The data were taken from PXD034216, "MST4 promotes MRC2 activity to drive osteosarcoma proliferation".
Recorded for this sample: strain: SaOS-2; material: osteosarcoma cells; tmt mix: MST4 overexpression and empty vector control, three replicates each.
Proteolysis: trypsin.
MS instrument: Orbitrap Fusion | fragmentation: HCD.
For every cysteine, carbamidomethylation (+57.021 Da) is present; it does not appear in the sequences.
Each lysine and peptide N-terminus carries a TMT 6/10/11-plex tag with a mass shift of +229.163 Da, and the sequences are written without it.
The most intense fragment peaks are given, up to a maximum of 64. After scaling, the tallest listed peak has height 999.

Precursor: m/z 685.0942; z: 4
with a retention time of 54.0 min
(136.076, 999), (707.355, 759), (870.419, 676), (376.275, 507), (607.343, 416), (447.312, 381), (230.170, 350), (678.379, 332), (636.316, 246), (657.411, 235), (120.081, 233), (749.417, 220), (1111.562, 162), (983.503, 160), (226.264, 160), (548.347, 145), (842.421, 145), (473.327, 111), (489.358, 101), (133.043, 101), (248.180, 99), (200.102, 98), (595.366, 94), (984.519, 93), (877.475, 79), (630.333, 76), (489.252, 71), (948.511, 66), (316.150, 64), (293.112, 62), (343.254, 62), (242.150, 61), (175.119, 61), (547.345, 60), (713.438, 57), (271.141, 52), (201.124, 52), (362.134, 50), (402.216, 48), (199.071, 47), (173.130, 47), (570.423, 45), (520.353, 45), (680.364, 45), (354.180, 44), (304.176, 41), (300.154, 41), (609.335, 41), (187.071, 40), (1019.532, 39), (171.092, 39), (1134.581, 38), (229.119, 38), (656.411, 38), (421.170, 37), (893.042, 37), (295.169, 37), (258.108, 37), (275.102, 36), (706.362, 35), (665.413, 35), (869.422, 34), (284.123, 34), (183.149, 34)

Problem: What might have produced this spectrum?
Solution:
1. GDSFAYIQYESLDAAQAACAK (prob. 99%)

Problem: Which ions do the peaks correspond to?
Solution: 120.081 = F immonium; 133.043 = C(cam) immonium; 136.076 = Y immonium; 173.130 = internal SL-CO; 187.071 = internal DA; 200.102 = internal AQ; 201.124 = internal SL; 229.119 = internal LD; 230.170 = whole tag; 242.150 = internal IQ; 258.108 = internal DAA; 271.141 = internal AAQ; 275.102 = internal YE-H2O; 293.112 = internal YE; 300.154 = internal LDA; 304.176 = y3^2+; 316.150 = internal SLD; 376.275 = y1; 402.216 = b2; 421.170 = internal QYE; 447.312 = y2; 489.252 = b3; 607.343 = y3; 636.316 = b4; 678.379 = y4; 707.355 = b5; 749.417 = y5; 842.421 = a6; 869.422 = y14-NH3^2+; 870.419 = b6; 877.475 = y6; 948.511 = y7; 983.503 = b7; 1111.562 = b8; 1134.581 = y9

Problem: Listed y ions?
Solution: y1, y2, y3, y4, y5, y6, y7 and y9.